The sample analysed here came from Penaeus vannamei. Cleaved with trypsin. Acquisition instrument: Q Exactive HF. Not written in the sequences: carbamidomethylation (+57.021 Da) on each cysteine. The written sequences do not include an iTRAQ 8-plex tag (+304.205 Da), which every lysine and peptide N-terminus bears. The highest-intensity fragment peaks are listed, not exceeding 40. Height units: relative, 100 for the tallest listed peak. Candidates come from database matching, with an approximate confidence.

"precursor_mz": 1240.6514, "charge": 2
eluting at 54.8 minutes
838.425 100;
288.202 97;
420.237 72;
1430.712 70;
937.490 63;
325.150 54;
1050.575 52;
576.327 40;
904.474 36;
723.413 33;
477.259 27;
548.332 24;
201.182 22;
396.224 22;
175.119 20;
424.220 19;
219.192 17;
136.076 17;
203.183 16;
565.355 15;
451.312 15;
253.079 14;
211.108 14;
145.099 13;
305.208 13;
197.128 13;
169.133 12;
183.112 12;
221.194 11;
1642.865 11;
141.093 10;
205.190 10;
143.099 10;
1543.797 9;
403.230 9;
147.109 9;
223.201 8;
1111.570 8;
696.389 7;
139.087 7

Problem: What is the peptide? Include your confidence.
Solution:
#1 DGVFDVIPGGSLDSLTAEDLR, probability 0.99

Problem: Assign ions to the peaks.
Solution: 175.12 is y1 | 288.20 is y2 | 403.23 is y3 | 420.24 is b1 | 477.26 is b2 | 548.33 is a3 | 576.33 is b3 | 838.43 is b5 | 904.47 is y8 | 937.49 is b6 | 1050.58 is b7 | 1430.71 is y14 | 1543.80 is y15 | 1642.87 is y16

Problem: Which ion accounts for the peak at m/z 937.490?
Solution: What appears at m/z 937.490 is b6, namely the first 6 residues (DGVFDV), charge 1+.